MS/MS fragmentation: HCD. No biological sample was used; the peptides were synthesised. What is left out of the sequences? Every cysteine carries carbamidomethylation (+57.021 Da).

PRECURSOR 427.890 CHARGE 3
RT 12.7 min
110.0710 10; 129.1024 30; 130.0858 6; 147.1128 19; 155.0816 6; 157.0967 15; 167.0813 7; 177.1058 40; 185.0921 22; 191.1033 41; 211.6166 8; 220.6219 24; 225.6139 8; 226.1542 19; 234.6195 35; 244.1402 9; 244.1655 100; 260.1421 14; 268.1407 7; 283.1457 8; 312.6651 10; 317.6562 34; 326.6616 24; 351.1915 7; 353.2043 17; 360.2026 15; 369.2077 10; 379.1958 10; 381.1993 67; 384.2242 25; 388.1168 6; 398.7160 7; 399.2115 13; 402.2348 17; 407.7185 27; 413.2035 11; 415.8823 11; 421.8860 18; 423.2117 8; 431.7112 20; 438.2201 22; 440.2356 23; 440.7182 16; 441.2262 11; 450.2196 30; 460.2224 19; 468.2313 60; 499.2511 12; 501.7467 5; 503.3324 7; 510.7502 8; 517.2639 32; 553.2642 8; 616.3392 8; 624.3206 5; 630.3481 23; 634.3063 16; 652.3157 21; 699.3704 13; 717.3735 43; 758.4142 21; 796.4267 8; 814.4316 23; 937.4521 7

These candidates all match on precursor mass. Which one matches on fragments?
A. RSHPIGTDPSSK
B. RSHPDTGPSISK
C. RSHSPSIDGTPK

C (RSHSPSIDGTPK).

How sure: 0.99
What each peak is:
ion	m/z
immonium H	110.0710
y1-H2O	129.1024
y1-NH3	130.0858
y1	147.1128
internal SP-CO	157.0967
internal SP-H2O	167.0813
internal SP	185.0921
b3 2+	191.1033
b4-H2O 2+	225.6139
y2-H2O	226.1542
b4 2+	234.6195
b2	244.1402
y2	244.1655
b5 2+	283.1457
b6-H2O 2+	317.6562
b6 2+	326.6616
a3	353.2043
b3	381.1993
y4-H2O	384.2242
y8-H2O 2+	398.7160
y4	402.2348
y8 2+	407.7185
internal PSID	413.2035
precursor-H2O 3+	421.8860
b8-H2O 2+	431.7112
a4	440.2356
b8 2+	440.7182
b4-H2O	450.2196
b9-H2O 2+	460.2224
b4	468.2313
y5-H2O	499.2511
b10-H2O 2+	510.7502
y5	517.2639
a6	624.3206
y6	630.3481
b6-H2O	634.3063
b6	652.3157
y7-H2O	699.3704
y7	717.3735
y8-H2O	796.4267
y8	814.4316
b9	937.4521